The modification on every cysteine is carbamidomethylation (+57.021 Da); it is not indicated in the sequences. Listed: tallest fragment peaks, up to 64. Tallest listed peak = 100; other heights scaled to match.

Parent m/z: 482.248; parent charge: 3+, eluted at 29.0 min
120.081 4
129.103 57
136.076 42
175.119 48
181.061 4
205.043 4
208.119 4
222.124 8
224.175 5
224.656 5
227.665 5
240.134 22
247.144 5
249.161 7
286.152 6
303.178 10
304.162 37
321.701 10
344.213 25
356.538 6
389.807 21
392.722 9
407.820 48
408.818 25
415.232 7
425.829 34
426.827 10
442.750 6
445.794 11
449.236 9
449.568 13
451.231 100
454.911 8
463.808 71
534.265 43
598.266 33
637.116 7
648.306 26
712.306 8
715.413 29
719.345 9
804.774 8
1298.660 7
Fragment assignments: y1 +R (175.12), y2 +E (304.16), y3 +F (451.23), y4 +M[+15.9949] (598.27), y5 +N (712.31), y2-H2O (286.15), y4-CH4SO (534.27), y6-CH4SO (719.35), y10-NH3 (1298.66), b2-H2O (240.13), b6-H2O (715.41), b7-H2O^2 (415.23), imm(F) (120.08), imm(Y) (136.08)
Proposed peptide: EKKLYANM[+15.9949]FER, confident
Mods: oxidation on M8; Formula: C64H101N17O19S; Calculated monoisotopic mass: 1443.7180 Da; Bond coverage: 5 of 10; Organism: Homo sapiens; Residues whose order the peaks leave open: E1-A6

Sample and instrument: Sample source (organism): Homo sapiens. Protease used: trypsin. Fragmentation = HCD.